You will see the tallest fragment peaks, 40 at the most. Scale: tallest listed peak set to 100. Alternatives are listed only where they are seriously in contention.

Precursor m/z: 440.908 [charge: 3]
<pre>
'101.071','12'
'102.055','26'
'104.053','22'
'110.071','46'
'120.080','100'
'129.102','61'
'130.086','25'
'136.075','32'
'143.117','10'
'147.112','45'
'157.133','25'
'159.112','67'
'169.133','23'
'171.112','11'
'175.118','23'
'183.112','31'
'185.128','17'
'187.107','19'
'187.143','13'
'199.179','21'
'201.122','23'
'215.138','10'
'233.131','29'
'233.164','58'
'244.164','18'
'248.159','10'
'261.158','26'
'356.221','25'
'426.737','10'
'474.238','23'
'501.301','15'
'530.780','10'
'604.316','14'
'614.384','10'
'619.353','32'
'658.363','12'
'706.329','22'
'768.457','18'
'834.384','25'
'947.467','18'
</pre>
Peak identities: 101.071 -> immonium Q, 120.080 -> immonium F, 129.102 -> y1-H2O, 130.086 -> y1-NH3, 147.112 -> y1, 233.164 -> a2, 261.158 -> b2, 474.238 -> y8^2, 530.780 -> y9^2, 604.316 -> y10^2, 706.329 -> y6, 834.384 -> y7, 947.467 -> y8
Possible identities: {"IFILQAC(cam)RGDK": "very strong, 99%"}
Modified residues: carbamidomethylation on C7 | Theoretical neutral mass: 1319.7020 Da | Explained intensity: 42% | Bond coverage: 6 of 10 | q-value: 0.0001 | Protein match: Caspase-6 (CASP6, A0A671WSW7) | Position in protein: 181-191 | Precursor neutral mass: 1319.702 Da | Residues the ladder does not order: A6-D10

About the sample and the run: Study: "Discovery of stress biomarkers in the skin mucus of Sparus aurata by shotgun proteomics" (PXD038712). The sample is from Sparus aurata. The sample: material: skin mucus; treatment: hypoxia. For digestion, trypsin was used. MS used: Q Exactive.